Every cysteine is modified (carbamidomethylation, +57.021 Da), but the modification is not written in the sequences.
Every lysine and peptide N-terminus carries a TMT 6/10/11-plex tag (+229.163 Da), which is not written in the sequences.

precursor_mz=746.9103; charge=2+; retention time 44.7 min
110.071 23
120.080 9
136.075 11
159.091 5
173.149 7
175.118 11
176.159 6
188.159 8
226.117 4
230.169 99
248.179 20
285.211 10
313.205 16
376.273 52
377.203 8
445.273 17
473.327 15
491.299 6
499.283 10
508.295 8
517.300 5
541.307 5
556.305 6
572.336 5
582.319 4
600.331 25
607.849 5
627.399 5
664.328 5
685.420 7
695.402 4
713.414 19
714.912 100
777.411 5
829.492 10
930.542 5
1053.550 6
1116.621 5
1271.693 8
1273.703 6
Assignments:
y1: 376.273
y2: 491.299
y5: 829.492
y6: 930.542
y7: 1116.621
b1: 377.203
b3: 664.328
b4: 777.411
b2-64: 499.283
b3-64: 600.331
b4-64: 713.414
b7-64: 1053.550
parent-64^2: 714.912
immonium W: 159.091
cleaved tag: 230.169
Assignment: M(ox)WTLPQDK (confidence 0.99)
Modifications: oxidation on M1
Error: -6.8 ppm
Protein's organism: Mus musculus
Precursor neutral mass: 1491.806 Da
Residues the ladder does not order: P5-Q6

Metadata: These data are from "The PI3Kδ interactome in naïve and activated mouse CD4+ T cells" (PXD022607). The analysed material came from Mus musculus. Conditions of this sample: material: CD4+ T cell blasts; extract: streptavidin affinity purification; mixed: p110δ-AviTag vs control pull-down, unstimulated vs TCR-stimulated. Peptides were generated by digestion with trypsin. Mass spectrometer Q Exactive Plus, fragmentation HCD.